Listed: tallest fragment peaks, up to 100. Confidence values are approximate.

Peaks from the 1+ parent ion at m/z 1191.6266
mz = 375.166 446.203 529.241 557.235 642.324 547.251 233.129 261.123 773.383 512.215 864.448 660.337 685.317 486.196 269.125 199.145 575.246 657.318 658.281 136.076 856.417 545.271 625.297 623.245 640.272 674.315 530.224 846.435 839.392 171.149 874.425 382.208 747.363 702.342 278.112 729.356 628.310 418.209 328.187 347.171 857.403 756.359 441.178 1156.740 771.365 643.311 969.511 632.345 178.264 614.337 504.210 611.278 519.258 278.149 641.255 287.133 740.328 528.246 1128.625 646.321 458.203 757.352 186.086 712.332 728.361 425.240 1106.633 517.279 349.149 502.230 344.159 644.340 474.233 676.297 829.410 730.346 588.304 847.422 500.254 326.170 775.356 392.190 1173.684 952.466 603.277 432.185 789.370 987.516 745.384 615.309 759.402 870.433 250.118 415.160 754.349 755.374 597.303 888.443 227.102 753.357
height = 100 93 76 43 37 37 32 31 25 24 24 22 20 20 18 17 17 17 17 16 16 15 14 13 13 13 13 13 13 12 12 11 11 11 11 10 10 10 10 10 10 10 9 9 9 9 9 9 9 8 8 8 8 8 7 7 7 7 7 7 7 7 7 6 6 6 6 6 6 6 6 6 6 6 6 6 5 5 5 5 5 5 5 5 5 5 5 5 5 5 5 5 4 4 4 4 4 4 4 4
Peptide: VVEPYNATLSV
Assignment confidence: very high
Other possibilities: nothing close
Molecular formula: C54H86N12O18
Monoisotopic mass: 1190.6183 Da
Precursor mass error: +0.9 ppm
Measured neutral mass: 1190.619 Da
Peak annotations:
imm. Y	136.076
a(2)	171.149
b(2)	199.145
b(3)	328.187
b(4)	425.240
b(5)	588.304
b(6)-NH3	685.317
b(6)	702.342
a(7)	745.384
b(7)-H2O	755.374
b(7)-NH3	756.359
b(7)	773.383
y(8)-H2O	846.435
y(8)-NH3	847.422
b(8)-H2O	856.417
b(8)-NH3	857.403
y(8)	864.448
b(8)	874.425
b(9)-H2O	969.511
b(9)	987.516

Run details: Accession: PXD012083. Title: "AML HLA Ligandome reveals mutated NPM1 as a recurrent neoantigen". The sample analysed here came from Homo sapiens. Recorded for this sample: clinical group: acute myeloid leukemia; extract: HLA-bound peptides (immunoprecipitation). Note that the peptides were measured with no protease digestion. Fragmentation method: HCD.